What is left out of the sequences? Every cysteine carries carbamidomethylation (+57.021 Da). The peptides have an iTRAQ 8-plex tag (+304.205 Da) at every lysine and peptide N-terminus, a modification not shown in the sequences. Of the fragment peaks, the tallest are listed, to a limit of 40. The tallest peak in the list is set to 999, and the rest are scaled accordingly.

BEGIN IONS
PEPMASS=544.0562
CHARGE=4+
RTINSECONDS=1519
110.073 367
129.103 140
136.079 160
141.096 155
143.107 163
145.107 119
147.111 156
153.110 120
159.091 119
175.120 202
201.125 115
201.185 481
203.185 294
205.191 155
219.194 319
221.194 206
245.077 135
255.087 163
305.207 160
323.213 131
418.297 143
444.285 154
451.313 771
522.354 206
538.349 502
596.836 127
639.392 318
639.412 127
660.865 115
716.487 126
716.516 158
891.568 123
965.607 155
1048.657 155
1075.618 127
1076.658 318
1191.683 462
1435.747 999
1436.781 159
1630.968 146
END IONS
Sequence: RIGIFGQDEDVTSK
ID confidence: confident
Formula: C81[13C]14H157N25[15N]2O30 | Error: -2.0 ppm | Intensity explained: 41% | Bonds covered: 8 of 13 | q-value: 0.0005 | Protein match: Sarcoplasmic/endoplasmic reticulum calcium ATPase 2 (ATP2A2, Q00779) | Taxon: Felis catus | Residues whose order the peaks leave open: R1-F5, G6-Q7
Ion assignments: 451.313 (y1), 538.349 (y2), 639.392 (y3), 660.865 (b9²⁺), 891.568 (b5), 1048.657 (a7), 1076.658 (b7), 1191.683 (b8), 1435.747 (b10)

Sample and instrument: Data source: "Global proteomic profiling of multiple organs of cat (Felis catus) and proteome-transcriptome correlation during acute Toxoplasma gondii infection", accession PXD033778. Biological source: Felis catus. Recorded for this sample: time: 7 days post-infection. Protease used: trypsin. Spectrometer: TripleTOF 5600.